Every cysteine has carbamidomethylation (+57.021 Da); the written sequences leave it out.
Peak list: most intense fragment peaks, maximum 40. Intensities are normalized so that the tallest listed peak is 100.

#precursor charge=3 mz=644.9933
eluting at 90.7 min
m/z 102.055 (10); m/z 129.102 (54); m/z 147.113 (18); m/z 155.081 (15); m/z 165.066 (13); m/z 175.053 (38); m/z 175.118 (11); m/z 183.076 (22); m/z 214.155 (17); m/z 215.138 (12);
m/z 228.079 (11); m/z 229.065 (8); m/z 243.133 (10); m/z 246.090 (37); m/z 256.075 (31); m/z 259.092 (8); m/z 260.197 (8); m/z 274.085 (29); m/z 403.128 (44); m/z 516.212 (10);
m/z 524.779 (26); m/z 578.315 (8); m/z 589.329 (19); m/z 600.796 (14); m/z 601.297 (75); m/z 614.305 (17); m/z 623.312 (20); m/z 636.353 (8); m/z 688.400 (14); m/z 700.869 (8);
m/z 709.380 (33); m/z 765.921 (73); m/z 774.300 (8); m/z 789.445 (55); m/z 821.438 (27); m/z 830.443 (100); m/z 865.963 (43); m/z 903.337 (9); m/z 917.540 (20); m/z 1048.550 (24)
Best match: (ac)-CAELEEELKTVTNNLK (confident, 99%)
Molecular formula: C81H137N21O31S
Matched intensity: 71%
Bonds covered: 12 of 15
Protein match: Tropomyosin alpha-1 chain (TPM1, P09493)
Species: Homo sapiens
Observed mass: 1931.958 Da
Residues whose order the peaks leave open: T12-N14
Fragment matches: y14(2+) (830.443), y13(2+) (765.921), y7 (789.445), y1-18 (129.102), b3 (403.128), y15(2+) (865.963), a1 (175.053), a2 (246.090), y12(2+) (709.380), b2-18 (256.075), b2 (274.085), y14-18(2+) (821.438), y8 (917.540), y5 (589.329), y1 (147.113), y6 (688.400), internal-EL-28 (215.138), E immonium (102.055), internal-EL (243.133), b4 (516.212), b7 (903.337), internal-EE (259.092), y2 (260.197), y12-17(2+) (700.869), b6 (774.300)

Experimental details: Taxon: Homo sapiens. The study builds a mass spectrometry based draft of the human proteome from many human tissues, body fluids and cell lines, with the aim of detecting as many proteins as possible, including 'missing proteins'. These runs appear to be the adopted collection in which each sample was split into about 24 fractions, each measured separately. The protein sample was treated with trypsin for digestion. Note that fragmentation was by HCD.